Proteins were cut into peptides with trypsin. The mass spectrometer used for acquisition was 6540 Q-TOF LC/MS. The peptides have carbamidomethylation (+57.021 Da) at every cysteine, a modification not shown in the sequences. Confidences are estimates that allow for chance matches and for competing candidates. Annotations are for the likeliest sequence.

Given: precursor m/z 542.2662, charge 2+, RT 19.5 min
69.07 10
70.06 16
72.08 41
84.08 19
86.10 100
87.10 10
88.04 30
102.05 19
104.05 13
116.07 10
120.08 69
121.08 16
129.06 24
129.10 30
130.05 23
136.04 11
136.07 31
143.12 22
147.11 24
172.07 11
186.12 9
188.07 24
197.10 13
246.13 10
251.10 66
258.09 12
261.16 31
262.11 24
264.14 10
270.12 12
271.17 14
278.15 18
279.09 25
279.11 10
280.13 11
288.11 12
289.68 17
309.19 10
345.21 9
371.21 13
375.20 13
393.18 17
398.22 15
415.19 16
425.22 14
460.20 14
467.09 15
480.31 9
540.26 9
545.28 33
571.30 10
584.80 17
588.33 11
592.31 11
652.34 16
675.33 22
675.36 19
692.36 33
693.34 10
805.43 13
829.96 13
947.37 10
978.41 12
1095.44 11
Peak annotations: 545.28 [y4] | 692.36 [y5] | 805.43 [y6] | 279.09 [b2] | 271.17 [y2-NH3] | 675.33 [y5-NH3] | 88.04 [a1] | 251.10 [a2] | 70.06 [imm P] | 86.10 [imm L/I] | 120.08 [imm F] | 136.07 [imm Y]
Match: DYLFPCLR
Confidence: 90%
Theoretical neutral mass: 1082.5219 Da
Precursor error: -3.7 ppm
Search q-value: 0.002
Order taken from the database: D1-Y2, P5-R8